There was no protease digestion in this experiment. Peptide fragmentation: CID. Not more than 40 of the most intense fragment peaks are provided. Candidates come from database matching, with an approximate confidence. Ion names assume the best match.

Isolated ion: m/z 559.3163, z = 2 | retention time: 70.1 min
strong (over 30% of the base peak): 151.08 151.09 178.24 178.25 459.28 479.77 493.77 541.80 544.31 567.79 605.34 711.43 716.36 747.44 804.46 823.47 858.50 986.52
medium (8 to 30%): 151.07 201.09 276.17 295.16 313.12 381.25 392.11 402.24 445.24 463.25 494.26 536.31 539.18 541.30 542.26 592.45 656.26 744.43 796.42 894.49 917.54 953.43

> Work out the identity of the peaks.
295.16  y2
747.44  y6
804.46  y7
917.54  y8
459.28  y8^2
201.09  b2
823.47  b8
986.52  b9
493.77  b9^2
381.25  int. LGPL

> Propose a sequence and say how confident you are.
AELGPLNKYL, 0.98

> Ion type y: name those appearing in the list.
y2, y6, y7 and y8.

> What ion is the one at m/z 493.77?
m/z 493.77 is labelled b9^2, which refers to the first 9 residues (AELGPLNKY), charge 2+.

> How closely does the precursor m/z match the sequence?
The m/z calculates to 559.3162, so the error is +0.1 ppm.